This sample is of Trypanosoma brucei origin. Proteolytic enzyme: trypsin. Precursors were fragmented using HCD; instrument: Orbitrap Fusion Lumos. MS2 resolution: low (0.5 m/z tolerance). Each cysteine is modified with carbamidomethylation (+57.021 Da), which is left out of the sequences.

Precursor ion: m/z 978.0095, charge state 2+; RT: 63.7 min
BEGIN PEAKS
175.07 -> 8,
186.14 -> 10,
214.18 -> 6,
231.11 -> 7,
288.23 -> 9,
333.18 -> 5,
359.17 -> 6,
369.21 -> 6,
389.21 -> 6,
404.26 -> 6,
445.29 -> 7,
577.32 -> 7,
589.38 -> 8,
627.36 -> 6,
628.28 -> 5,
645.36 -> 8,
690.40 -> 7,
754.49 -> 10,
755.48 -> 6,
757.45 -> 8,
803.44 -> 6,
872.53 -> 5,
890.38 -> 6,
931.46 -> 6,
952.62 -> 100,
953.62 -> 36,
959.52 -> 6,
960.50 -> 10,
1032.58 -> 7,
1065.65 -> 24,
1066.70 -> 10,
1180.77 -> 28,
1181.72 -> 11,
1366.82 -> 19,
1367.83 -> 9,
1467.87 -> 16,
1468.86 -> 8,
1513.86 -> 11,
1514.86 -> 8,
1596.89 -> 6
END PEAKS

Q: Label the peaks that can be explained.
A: 175.07 [y1], 445.29 [y4], 754.49 [y7], 952.62 [y9], 1065.65 [y10], 1180.77 [y11], 1366.82 [y12], 1467.87 [y13], 1596.89 [y14], 231.11 [b2], 288.23 [b3], 359.17 [b4], 589.38 [b6], 890.38 [b8], 214.18 [b2-NH3], 757.45 [b7-H2O], 872.53 [b8-H2O], 755.48 [y7+i], 953.62 [y9+i], 1066.70 [y10+i], 1181.72 [y11+i], 1367.83 [y12+i], 1468.86 [y13+i]

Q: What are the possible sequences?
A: VMGAETWDIPTPVLAAQR
Est. probability: 0.99
Alternative assignments: n/a